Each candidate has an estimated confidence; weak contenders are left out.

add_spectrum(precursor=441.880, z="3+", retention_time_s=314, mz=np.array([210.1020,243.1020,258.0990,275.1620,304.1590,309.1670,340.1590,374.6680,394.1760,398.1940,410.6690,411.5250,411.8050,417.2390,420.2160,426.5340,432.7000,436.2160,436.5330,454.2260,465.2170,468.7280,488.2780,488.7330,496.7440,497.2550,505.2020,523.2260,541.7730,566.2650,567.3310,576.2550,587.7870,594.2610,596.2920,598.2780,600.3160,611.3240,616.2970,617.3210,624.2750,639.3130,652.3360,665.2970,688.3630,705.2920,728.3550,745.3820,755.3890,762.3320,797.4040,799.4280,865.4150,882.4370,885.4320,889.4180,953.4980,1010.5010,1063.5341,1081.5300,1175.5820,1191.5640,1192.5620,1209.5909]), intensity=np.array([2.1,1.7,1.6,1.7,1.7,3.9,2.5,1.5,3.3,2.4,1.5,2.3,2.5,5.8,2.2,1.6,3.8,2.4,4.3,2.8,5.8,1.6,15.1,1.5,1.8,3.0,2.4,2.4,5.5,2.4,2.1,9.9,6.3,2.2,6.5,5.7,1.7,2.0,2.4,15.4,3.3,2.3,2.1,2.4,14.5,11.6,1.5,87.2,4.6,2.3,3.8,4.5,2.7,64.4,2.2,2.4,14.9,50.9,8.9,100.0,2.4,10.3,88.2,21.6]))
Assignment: GGQAGAHGAEALER
Confidence: confident
PTMs: none | Formula: C53H86N20O20 | Calculated monoisotopic mass: 1322.6327 Da | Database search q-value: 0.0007 | Neutral mass: 1322.618 Da | Specificity: one end was not made by the enzyme | Residues the ladder does not order: G5-A6, E13-R14
Ion assignments:
| m/z | ion |
|---|---|
| 304.1590 | y2 |
| 309.1670 | y5++ |
| 417.2390 | y3 |
| 436.2160 | precursor-NH3+++ |
| 468.7280 | y9-NH3++ |
| 488.2780 | y4 |
| 496.7440 | y10-H2O++ |
| 566.2650 | b13-H2O++ |
| 596.2920 | y12-H2O++ |
| 617.3210 | y5 |
| 688.3630 | y6 |
| 728.3550 | y7-NH3 |
| 745.3820 | y7 |
| 865.4150 | y8-NH3 |
| 882.4370 | y8 |
| 1010.5010 | y10 |
| 1063.5341 | y11-H2O |
| 1081.5300 | y11 |
| 1191.5640 | y12-H2O |
| 1192.5620 | y12-NH3 |
| 1209.5909 | y12 |

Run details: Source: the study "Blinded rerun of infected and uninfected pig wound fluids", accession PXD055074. Organism(s): Sus scrofa domesticus. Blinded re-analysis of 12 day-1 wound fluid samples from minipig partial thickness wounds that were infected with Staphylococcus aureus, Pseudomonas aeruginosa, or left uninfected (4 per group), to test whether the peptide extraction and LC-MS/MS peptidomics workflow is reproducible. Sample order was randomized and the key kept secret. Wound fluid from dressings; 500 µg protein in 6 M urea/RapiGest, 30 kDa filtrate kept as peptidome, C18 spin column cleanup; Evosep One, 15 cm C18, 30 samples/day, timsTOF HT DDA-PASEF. Sample details: material: wound fluid from dressing; time: 24 hours post infection (day 1); extract: endogenous peptides (30 kDa filtrate). Cleaved with trypsin. The instrument used was timsTOF HT.